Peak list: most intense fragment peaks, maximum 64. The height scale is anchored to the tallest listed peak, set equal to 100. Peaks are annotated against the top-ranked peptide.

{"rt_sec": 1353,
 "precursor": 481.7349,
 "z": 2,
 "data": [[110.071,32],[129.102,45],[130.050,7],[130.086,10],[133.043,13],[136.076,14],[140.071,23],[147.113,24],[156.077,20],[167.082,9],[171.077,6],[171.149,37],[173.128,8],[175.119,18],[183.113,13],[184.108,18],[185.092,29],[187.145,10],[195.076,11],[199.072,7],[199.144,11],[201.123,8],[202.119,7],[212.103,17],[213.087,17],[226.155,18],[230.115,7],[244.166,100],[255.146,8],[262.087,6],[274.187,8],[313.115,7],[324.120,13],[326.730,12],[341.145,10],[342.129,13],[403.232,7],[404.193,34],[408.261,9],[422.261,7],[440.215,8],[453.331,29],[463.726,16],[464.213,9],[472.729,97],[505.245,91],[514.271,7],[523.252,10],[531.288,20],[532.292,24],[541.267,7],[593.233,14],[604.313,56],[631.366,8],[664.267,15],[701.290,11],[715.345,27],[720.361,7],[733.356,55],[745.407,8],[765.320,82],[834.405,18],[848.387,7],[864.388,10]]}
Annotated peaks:
ion	m/z
y1 +K	147.113
y2 +P	244.166
y3 +C[Carbamidomethyl]	404.193
y4 +T	505.245
y5 +V	604.313
y6 +E	733.356
y7 +T	834.405
b2 +QT	230.115
y1-H2O	129.102
y1-NH3	130.086
y2-H2O	226.155
y6-H2O	715.345
b2-H2O	212.103
b2-NH3	213.087
b3-H2O	341.145
b3-NH3	342.129
b4-H2O	440.215
b5-H2O	541.267
b6-H2O	701.290
a2	202.119
parent-H2O(2+)	472.729
int(VT-CO)	173.128
int(VT-H2O)	183.113
int(VT)	201.123
int(TC[Carbamidomethyl])	262.087
imm C(cam)	133.043
Potential peptides:
1) QTEVTC[Carbamidomethyl]PK (confidence 0.99)
Modified residues: carbamidomethylation on C6
Molecular formula: C39H67N11O15S
Monoisotopic mass: 961.4539 Da
Error: +1.4 ppm
Matched intensity: 55%
Bonds covered: 7 of 7
Precursor neutral mass: 961.455 Da
Peptide ends: one end was not made by the enzyme

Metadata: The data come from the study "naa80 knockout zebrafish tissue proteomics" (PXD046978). Sample source (organism): Danio rerio. Cleaved with trypsin. Data were collected with HCD fragmentation on Orbitrap Exploris 480.